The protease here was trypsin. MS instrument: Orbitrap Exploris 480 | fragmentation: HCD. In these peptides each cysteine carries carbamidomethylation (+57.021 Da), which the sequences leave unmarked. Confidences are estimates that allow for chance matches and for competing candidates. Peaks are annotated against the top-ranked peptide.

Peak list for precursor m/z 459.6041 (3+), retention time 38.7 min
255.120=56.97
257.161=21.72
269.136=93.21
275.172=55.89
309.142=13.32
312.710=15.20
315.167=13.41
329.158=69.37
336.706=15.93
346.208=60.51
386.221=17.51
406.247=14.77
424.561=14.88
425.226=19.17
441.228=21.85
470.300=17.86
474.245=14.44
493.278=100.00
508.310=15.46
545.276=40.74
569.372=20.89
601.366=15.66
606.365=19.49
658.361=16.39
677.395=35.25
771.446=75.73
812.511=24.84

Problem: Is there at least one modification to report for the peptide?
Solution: No reportable modification.

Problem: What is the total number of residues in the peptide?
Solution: Residue count: 13.

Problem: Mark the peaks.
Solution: {"257.161": "y3-18", "275.172": "y3", "346.208": "y4", "386.221": "b7^2", "470.300": "b4", "493.278": "y5", "569.372": "b5", "606.365": "y6", "677.395": "y7", "771.446": "b7"}

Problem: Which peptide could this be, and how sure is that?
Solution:
1) LLKDVMAIFAGKA - 99%

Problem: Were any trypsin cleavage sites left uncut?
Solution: The sequence shows 2: after K3 and K12.

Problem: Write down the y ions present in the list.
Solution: y3, y4, y5, y6 and y7.

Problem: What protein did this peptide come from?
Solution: fructose-bisphosphate aldolase (HNV28_13145, A0A7Y4MRA6), residues 295 to 307 (other genes whose proteins hold it: 1).